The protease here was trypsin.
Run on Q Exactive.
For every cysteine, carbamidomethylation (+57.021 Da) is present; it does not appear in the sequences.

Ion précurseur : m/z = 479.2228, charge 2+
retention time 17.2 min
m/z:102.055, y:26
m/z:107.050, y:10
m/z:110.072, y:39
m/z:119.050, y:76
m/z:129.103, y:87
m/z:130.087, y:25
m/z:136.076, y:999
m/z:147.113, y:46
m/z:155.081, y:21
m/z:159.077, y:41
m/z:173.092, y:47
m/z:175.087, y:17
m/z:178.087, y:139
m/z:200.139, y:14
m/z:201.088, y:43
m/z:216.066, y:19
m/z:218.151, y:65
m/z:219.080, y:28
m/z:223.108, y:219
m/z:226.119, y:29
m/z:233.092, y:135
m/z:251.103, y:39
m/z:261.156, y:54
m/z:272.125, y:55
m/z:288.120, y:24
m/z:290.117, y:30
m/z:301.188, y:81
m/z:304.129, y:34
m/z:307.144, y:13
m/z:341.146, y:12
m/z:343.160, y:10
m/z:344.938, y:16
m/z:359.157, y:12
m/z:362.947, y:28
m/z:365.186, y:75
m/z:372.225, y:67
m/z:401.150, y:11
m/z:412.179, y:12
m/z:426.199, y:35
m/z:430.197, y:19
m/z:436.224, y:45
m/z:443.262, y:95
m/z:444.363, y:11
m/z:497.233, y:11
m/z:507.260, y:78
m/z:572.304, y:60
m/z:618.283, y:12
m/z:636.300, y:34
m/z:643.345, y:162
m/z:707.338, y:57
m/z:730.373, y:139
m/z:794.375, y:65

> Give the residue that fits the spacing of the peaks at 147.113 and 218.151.
Observed 71.038, residue mass 71.037, matched to alanine (A).

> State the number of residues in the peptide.
Residues: 9.

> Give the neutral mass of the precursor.
The m/z less the proton mass (1.00728), all multiplied by 2, is 956.431 Da.

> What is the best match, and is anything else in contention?
1) YSAEAAM(+15.99)AK (prob. 99%)

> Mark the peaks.
102.055 -> immonium E, 129.103 -> y1-18, 130.087 -> y1-17, 136.076 -> immonium Y, 147.113 -> y1, 159.077 -> SA internal, 173.092 -> AE-28 internal, 200.139 -> y2-18, 201.088 -> AE internal, 218.151 -> y2, 219.080 -> AM(+15.99) internal, 223.108 -> a2, 233.092 -> b2-18, 251.103 -> b2, 272.125 -> AEA internal, 288.120 -> SAE internal, 290.117 -> AAM(+15.99) internal, 301.188 -> y3-64, 304.129 -> b3-18, 343.160 -> AEAA internal, 359.157 -> SAEA internal, 365.186 -> y3, 372.225 -> y4-64, 436.224 -> y4, 443.262 -> y5-64, 507.260 -> y5, 572.304 -> y6-64, 636.300 -> y6, 643.345 -> y7-64, 707.338 -> y7, 730.373 -> y8-64, 794.375 -> y8

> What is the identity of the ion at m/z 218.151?
Assignment for m/z 218.151: y2, i.e. the last 2 residues (AK), charge 1+.